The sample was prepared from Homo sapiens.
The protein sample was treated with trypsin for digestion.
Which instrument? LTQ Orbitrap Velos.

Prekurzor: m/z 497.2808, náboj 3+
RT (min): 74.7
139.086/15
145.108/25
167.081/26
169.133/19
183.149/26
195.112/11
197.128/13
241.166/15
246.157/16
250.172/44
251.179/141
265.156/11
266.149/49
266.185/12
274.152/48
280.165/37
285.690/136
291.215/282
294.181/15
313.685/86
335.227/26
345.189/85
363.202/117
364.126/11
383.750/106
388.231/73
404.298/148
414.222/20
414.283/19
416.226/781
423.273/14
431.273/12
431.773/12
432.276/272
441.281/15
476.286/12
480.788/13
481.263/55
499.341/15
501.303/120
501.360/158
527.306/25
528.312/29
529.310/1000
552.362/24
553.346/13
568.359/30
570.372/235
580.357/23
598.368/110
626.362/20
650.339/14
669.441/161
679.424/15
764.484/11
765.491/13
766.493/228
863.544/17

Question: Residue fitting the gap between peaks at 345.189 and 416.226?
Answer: That is a gap of 71.037, so it matches alanine (A) (residue mass 71.037).

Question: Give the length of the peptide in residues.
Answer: Length: 11 residues.

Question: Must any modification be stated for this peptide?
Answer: Yes, this peptide has an iTRAQ 4-plex tag on the N-terminus, phosphorylation on S8 and an iTRAQ 4-plex tag on K11.

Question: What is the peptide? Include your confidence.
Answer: (+144.10)-EAALPPVS(+79.97)PLK(+144.10), 99%

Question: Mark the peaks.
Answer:
- 291.22: y1
- 404.30: y2
- 251.18: y3^2
- 481.26: y7^2
- 274.15: b1
- 345.19: b2
- 416.23: b3
- 529.31: b4
- 626.36: b5
- 570.37: y4-H3PO4
- 650.34: y4-H2O
- 285.69: y4-H3PO4^2
- 669.44: y5-H3PO4
- 335.23: y5-H3PO4^2
- 766.49: y6-H3PO4
- 383.75: y6-H3PO4^2
- 863.54: y7-H3PO4
- 432.28: y7-H3PO4^2
- 246.16: a1
- 388.23: a3
- 598.37: a5
- 169.13: internal-PV-CO
- 195.11: internal-PP
- 197.13: internal-PV
- 294.18: internal-PPV
- 364.13: internal-PVS(+79.97)
- 145.11: tag ion

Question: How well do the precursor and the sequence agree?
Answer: Error in ppm: +0.6 (calculated m/z 497.2805).

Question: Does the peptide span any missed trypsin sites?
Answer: None.

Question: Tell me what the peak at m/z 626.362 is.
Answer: What appears at m/z 626.362 is b5, namely the first 5 residues (EAALP), charge 1+.